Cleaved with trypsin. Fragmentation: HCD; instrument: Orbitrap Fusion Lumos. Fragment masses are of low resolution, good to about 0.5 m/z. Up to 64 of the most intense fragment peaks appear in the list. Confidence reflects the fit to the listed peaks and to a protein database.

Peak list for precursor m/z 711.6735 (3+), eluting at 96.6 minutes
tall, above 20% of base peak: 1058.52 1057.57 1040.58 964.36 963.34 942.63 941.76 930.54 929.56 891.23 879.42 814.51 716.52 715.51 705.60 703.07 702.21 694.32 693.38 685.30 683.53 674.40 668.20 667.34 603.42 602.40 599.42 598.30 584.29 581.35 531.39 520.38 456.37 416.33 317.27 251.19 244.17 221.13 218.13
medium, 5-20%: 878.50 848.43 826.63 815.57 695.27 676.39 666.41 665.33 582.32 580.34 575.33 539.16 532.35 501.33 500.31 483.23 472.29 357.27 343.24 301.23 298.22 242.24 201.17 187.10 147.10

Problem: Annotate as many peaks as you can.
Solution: y1 = 147.10, y3 = 317.27, y4 = 416.33, y5 = 531.39, y6 = 602.40, y7 = 715.51, y8 = 814.51, y9 = 929.56, y10 = 1057.57, b5 = 584.29, b6 = 685.30, b7 = 848.43, b8 = 963.34, y2-H2O = 242.24, y10-NH3 = 1040.58, y10-H2O^2 = 520.38, y6 iso1 = 603.42, y7 iso1 = 716.52, y8 iso1 = 815.57, y9 iso1 = 930.54, b8 iso1 = 964.36

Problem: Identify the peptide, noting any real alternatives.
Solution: {"FSM[Oxidation]SDTYDLQDVLADVGIK": "secure"}

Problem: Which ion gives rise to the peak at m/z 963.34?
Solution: The ion b8 accounts for m/z 963.34: the first 8 residues (FSMSDTYD), charge 1+.